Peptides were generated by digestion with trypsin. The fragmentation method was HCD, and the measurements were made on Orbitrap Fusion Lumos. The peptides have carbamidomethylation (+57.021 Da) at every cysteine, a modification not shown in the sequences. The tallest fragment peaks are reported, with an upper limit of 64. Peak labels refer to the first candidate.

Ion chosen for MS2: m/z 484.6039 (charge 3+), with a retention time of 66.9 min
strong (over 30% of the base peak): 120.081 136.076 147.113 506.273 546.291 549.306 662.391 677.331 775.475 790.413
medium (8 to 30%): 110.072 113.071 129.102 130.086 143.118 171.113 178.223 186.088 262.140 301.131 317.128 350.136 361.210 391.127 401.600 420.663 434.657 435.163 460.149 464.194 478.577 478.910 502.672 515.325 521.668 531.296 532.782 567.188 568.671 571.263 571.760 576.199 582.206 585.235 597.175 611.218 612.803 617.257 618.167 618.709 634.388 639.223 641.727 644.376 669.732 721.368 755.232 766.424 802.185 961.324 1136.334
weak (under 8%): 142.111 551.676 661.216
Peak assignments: y1 = 147.113; y2 = 262.140; y3 = 361.210; y5 = 546.291; y6 = 677.331; y7 = 790.413; b5 = 549.306; b6 = 662.391; b7 = 775.475; y1-H2O = 129.102; y1-NH3 = 130.086; b5-H2O = 531.296; b6-H2O = 644.376; internal GI-CO = 143.118; internal GI = 171.113; internal GQ = 186.088; internal MGQ = 317.128; imm(Y) = 136.076
Possible identities:
1. KGISYLLMGQVDK | very high, 99%
Molecular formula: C65H110N16O19S
Calculated mass: 1450.7854 Da
Matched intensity: 50%
Cleavages seen: 7 of 12
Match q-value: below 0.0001
Observed mass: 1450.790 Da
Stretches of unproven order: K1-Y5, G9-Q10